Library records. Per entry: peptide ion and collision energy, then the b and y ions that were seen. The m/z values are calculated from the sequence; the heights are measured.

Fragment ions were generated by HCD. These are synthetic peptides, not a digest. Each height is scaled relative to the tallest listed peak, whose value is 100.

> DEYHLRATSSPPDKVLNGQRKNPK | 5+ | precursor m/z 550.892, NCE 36
147.113	89	y1
244.166	98	y2
245.077	67	b2
358.208	15	y3
407.696	13	b6 2+
408.140	2	b3
414.246	11	y7 2+
427.930	11	y11 3+
443.214	5	b7 2+
466.272	3	y12 3+
471.267	33	y8 2+
486.303	3	y4
498.623	10	y13 3+
527.809	100	y9 2+
530.974	62	y14 3+
537.254	25	b9 2+
545.199	10	b4
559.985	5	y15 3+
577.344	85	y10 2+
580.770	62	b10 2+
641.391	33	y11 2+
642.405	8	y5
646.357	9	y18 3+
698.391	9	y19 3+
698.905	27	y12 2+
736.085	10	y20 3+
747.431	52	y13 2+
795.957	17	y14 2+
827.485	9	y7
905.460	5	b16 2+
941.528	11	y8
1054.612	9	y9
1160.533	7	b10

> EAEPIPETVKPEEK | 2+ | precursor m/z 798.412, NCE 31
147.113	4	y1
201.087	14	b2
276.155	7	y2
330.130	10	b3
480.256	2	y8 2+
502.251	36	y4
528.782	62	y9 2+
540.266	6	b5
585.324	2	y10 2+
630.346	14	y5
633.851	9	y11 2+
698.372	1	y12 2+
729.414	4	y6
830.462	12	y7
959.504	5	y8
1056.557	100	y9
1169.641	4	y10
1266.694	21	y11

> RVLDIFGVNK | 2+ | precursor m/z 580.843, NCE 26
147.113	21	y1
261.156	63	y2
360.224	4	y3
369.261	3	b3
372.724	4	b6 2+
401.235	7	b7 2+
417.246	13	y4
450.769	3	b8 2+
484.288	46	b4
564.314	10	y5
597.372	20	b5
677.398	31	y6
744.440	28	b6
801.462	48	b7
900.530	100	b8
1004.578	6	y9
1014.573	41	b9

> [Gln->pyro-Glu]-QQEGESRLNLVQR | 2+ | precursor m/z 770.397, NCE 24
175.119	33	y1
240.098	6	b2
303.178	9	y2
369.140	5	b3
402.246	10	y3
426.162	4	b4
449.783	2	y7 2+
493.299	100	y8 2+
513.236	2	b9 2+
515.330	5	y4
555.205	5	b5
569.778	8	b10 2+
586.331	72	y10 2+
629.373	8	y5
650.852	2	y11 2+
798.338	7	b7
911.422	3	b8
1025.465	5	b9
1138.549	7	b10
1237.617	11	b11
1365.676	19	b12

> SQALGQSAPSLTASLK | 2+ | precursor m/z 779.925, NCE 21
147.113	5	y1
216.098	27	b2
260.197	3	y2
287.135	69	b3
347.229	8	y3
400.219	37	b4
418.266	7	y4
457.241	14	b5
519.314	10	y5
580.320	2	y12 2+
585.299	22	b6
636.862	9	y13 2+
672.380	36	y14 2+
736.409	2	y15 2+
743.368	29	b8
816.483	100	y8
887.520	44	y9
974.552	78	y10
1040.537	4	b11
1102.610	23	y11
1159.632	98	y12
1272.716	25	y13
1343.753	17	y14
1412.738	2	b15

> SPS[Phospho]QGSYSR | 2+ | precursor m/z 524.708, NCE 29
175.119	10	y1
185.092	54	b2
262.151	12	y2
352.090	5	b3
425.214	16	y3
481.192	79	y8 2+
512.246	41	y4
569.268	100	y5
697.326	40	y6
864.325	26	y7

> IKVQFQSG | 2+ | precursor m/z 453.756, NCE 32
163.071	100	y2
242.186	35	b2
341.255	20	b3
469.313	15	b4
616.382	12	b5
744.440	9	b6
793.420	19	y7

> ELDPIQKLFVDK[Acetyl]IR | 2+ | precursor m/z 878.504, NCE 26
175.119	4	y1
458.309	9	y3
568.298	2	b5
573.336	5	y4
594.859	3	y9 2+
672.404	5	y5
696.356	4	b6
699.927	100	y11 2+
757.440	16	y12 2+
813.983	3	y13 2+
819.472	16	y6
932.556	19	y7
937.535	4	b8
1060.651	13	y8
1183.672	1	b10
1188.710	11	y9
1298.699	4	b11
1398.847	2	y11

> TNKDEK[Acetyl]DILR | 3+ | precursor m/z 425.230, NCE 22
175.119	10	y1
201.147	3	y3 2+
216.098	12	b2
258.661	2	y4 2+
288.203	36	y2
294.635	1	b5 2+
343.713	12	y5 2+
379.688	15	b6 2+
401.287	32	y3
408.235	8	y6 2+
437.201	13	b7 2+
459.220	5	b4
465.748	2	y7 2+
493.743	2	b8 2+
516.314	84	y4
529.796	77	y8 2+
586.817	100	y9 2+
588.262	17	b5
686.420	6	y5
758.368	1	b6
815.462	2	y6
873.395	6	b7
930.489	5	y7

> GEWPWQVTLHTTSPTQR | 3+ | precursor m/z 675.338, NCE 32
175.119	19	y1
187.071	7	b2
373.151	5	b3
464.236	11	y8 2+
501.278	11	y4
571.302	3	y10 2+
588.310	19	y5
620.836	16	y11 2+
684.865	25	y12 2+
689.358	19	y6
777.905	34	y13 2+
790.405	36	y7
826.431	100	y14 2+
919.471	14	y15 2+
927.464	40	y8
1040.548	18	y9
1141.596	23	y10

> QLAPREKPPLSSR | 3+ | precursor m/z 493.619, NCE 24
175.119	8	y1
242.150	17	b2
313.187	4	b3
328.690	96	y6 2+
349.183	4	y3
460.769	12	b8 2+
462.267	4	y4
559.320	42	y5
583.836	33	y10 2+
619.354	100	y11 2+
656.373	25	y6
675.896	25	y12 2+
823.478	29	b7

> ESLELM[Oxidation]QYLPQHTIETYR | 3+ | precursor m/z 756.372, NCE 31
175.119	13	y1
217.082	14	b2
330.166	12	b3
338.182	2	y2
341.182	1	y5 2+
439.230	12	y3
459.209	9	b4
460.235	18	y7 2+
524.265	7	y8 2+
568.273	11	y4
572.293	2	b5
572.791	82	y9 2+
629.333	26	y10 2+
681.357	13	y5
710.865	9	y11 2+
719.328	2	b6
774.894	11	y12 2+
782.404	28	y6
848.412	21	y13 2+
904.954	17	y14 2+
919.463	33	y7
969.475	6	y15 2+
1026.017	2	y16 2+
1047.522	6	y8
1144.575	100	y9
1257.659	13	y10
1420.722	7	y11
1548.781	3	y12

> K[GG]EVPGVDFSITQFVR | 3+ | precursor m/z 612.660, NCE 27
175.119	10	y1
274.187	7	y2
275.161	2	y4 2+
325.685	5	y5 2+
362.703	2	b6 2+
372.188	5	b2
382.227	3	y6 2+
420.217	7	b7 2+
421.256	15	y3
425.743	1	y7 2+
471.256	33	b3
493.751	5	b8 2+
499.277	6	y8 2+
537.267	11	b9 2+
549.314	25	y4
568.309	1	b4
606.325	1	y10 2+
625.330	18	b5
644.333	5	b11 2+
650.362	100	y5
683.362	6	y12 2+
708.362	2	b12 2+
724.399	26	b6
732.896	1	y13 2+
763.446	37	y6
781.896	2	b13 2+
839.426	48	b7
850.478	46	y7
986.494	7	b8
997.547	10	y8
1073.526	13	b9
1112.573	7	y9
1186.610	3	b10